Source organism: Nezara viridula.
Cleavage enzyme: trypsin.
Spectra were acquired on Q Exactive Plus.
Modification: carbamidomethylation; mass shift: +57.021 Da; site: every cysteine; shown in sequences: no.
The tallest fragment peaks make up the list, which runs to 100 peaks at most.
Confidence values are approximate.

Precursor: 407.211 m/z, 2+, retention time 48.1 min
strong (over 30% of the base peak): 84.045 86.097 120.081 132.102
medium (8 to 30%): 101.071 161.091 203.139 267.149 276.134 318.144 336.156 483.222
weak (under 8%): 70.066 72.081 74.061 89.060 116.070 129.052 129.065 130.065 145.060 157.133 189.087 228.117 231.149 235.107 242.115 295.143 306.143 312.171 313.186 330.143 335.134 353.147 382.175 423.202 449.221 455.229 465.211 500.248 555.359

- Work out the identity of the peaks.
  y1 = 132.102, y2 = 203.139, b2 = 189.087, b3 = 336.156, b4 = 483.222, y3-H2O = 313.186, b3-H2O = 318.144, b4-H2O = 465.211, a1 = 74.061, a2 = 161.091, a4 = 455.229, internal-SF = 235.107, internal-FF-CO = 267.149, internal-FQ = 276.134, internal-FF = 295.143, internal-SFF = 382.175, internal-FFQ = 423.202, immonium Q-NH3 = 84.045, immonium L/I = 86.097, immonium Q = 101.071, immonium F = 120.081

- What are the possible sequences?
  * TSFFQAL (high, 95%)

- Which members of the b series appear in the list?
  b2, b3 and b4.

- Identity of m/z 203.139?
  The peak at m/z 203.139 comes from y2, that is, the last 2 residues (AL), charge 1+.